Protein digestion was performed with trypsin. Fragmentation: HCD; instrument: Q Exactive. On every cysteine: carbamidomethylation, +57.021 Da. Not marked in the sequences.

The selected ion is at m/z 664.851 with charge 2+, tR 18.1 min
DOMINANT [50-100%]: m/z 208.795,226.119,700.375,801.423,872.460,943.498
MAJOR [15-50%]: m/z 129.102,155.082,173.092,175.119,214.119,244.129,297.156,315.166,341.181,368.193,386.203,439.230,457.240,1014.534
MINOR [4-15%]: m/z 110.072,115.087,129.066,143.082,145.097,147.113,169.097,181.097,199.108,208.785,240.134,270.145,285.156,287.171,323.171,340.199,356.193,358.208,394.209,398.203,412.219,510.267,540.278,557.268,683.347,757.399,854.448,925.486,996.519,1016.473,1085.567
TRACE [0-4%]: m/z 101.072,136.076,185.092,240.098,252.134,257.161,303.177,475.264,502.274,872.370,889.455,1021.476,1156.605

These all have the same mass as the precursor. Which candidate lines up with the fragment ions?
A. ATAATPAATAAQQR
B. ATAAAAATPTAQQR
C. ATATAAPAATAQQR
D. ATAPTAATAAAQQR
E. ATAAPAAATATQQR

ATAAAAATPTAQQR (B). How many b and y ions match? 10 for A, 15 for B, 8 for C, 8 for D and 9 for E.

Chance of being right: 99%
Fragment annotation: 175.119 y1, 303.177 y2, 502.274 y4, 700.375 y6, 801.423 y7, 872.460 y8, 943.498 y9, 1014.534 y10, 1085.567 y11, 1156.605 y12, 173.092 b2, 244.129 b3, 315.166 b4, 386.203 b5, 457.240 b6, 683.347 y6-NH3, 854.448 y8-H2O, 925.486 y9-H2O, 996.519 y10-H2O, 155.082 b2-H2O, 226.119 b3-H2O, 297.156 b4-H2O, 368.193 b5-H2O, 439.230 b6-H2O, 510.267 b7-H2O, 145.097 a2, 287.171 a4, 358.208 a5, 115.087 int AA-CO, 143.082 int AA, 181.097 int TP-H2O, 199.108 int TP, 214.119 int AAA, 252.134 int ATP-H2O, 270.145 int ATP, 285.156 int AAAA, 341.181 int AATP, 398.203 int PTAQ, 101.072 Q immonium